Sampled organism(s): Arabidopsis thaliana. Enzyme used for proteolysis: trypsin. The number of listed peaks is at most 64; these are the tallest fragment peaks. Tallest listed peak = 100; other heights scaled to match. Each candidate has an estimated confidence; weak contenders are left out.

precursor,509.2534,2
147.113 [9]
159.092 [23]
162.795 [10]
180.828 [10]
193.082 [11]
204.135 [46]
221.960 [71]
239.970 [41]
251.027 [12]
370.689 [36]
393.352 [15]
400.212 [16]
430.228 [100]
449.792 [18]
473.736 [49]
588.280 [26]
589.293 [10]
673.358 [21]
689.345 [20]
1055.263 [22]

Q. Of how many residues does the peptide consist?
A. The peptide is 9 residues long.

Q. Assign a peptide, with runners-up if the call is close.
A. ASWKDPEGK (very high, 99%)

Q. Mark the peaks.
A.
mz,ion
430.23,y4
473.74,y8++
204.14,y2
588.28,b5
159.09,immonium W
673.36,y6
147.11,y1

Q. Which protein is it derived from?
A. Peptidyl-prolyl cis-trans isomerase Pin1 (PIN1, Q9SL42), residues 23 to 31.

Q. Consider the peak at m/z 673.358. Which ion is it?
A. The ion observed at m/z 673.358 is y6. It represents the last 6 residues (KDPEGK), charge 1+.

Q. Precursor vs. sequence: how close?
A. From the calculated m/z, 509.2536, an error of -0.5 ppm follows.

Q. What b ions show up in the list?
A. b5.